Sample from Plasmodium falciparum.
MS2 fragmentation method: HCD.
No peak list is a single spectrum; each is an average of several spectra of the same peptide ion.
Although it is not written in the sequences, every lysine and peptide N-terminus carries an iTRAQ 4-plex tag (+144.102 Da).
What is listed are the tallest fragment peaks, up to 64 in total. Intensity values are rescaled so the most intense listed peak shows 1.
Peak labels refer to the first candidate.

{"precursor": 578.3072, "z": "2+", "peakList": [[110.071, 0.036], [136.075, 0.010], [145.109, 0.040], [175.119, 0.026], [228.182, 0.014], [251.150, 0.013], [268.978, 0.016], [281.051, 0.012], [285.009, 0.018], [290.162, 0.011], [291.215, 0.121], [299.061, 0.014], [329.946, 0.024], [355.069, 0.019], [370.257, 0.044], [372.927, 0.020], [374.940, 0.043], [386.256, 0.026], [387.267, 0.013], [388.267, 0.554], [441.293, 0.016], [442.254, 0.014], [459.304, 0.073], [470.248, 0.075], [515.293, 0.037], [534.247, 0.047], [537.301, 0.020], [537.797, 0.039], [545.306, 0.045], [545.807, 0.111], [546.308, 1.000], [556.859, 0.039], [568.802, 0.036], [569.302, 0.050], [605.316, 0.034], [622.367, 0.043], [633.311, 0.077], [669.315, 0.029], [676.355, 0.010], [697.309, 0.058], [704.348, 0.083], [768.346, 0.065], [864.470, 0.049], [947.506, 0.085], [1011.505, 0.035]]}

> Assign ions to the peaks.
291.215 (y1 +K) | 388.267 (y2 +P) | 459.304 (y3 +A) | 622.367 (y4 +Y) | 864.470 (y7 +GGQ) | 534.247 (b4) | 697.309 (b5 +Y) | 768.346 (b6 +A) | 370.257 (y2-H2O) | 441.293 (y3-H2O) | 470.248 (b4-CH4SO) | 633.311 (b5-CH4SO) | 704.348 (b6-CH4SO) | 669.315 (a5) | 546.308 (parent-CH4SO 2+) | 569.302 (parent-H2O 2+) | 136.075 (Y immonium) | 145.109 (whole tag)

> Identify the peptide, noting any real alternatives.
M(+15.99)GGQYAPK [99%]